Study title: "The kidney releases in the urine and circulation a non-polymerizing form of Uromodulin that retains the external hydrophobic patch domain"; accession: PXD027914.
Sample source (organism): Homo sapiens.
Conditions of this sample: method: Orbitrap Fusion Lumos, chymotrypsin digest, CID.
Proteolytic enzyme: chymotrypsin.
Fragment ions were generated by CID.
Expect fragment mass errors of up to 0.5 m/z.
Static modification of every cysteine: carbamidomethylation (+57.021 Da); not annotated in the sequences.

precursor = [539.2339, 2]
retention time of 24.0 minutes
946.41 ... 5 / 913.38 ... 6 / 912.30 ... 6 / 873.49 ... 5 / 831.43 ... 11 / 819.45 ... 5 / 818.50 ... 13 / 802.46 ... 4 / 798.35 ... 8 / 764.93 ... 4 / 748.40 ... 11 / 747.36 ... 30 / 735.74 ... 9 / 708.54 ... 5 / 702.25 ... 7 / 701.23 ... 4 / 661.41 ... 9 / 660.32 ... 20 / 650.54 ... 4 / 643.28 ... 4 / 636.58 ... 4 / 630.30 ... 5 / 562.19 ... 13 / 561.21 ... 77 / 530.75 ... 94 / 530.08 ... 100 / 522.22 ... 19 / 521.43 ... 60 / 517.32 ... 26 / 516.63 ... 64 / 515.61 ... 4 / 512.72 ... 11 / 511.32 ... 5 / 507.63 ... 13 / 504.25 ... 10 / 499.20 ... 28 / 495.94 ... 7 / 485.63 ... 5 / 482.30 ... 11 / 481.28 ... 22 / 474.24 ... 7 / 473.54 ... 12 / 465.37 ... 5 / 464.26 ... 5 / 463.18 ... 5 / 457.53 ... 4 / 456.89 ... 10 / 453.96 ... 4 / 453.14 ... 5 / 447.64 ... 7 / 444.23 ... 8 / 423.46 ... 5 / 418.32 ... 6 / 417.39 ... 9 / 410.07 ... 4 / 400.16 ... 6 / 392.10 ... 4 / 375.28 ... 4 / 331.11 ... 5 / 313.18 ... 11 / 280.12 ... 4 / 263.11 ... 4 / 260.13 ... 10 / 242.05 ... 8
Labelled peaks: 280.12 [y2], 417.39 [y3], 504.25 [y4], 561.21 [y5], 660.32 [y6], 747.36 [y7], 818.50 [y8], 260.13 [b3], 331.11 [b4], 517.32 [b6], 798.35 [b9], 456.89 [b10^2], 263.11 [y2-NH3], 444.23 [y9-H2O^2], 242.05 [b3-H2O], 313.18 [b4-H2O], 499.20 [b6-H2O], 530.08 [parent-H2O^2], 562.19 [y5+i], 661.41 [y6+i], 748.40 [y7+i], 819.45 [y8+i]
Proposed peptide: DGSASVGSHNF
Est. probability: 0.99
Molecular formula: C44H64N14O18 | Calculated mass: 1076.4523 Da | Mass error: +0.9 ppm | Bond coverage: 8 of 10 | Taxon: Homo sapiens | Precursor neutral mass: 1076.453 Da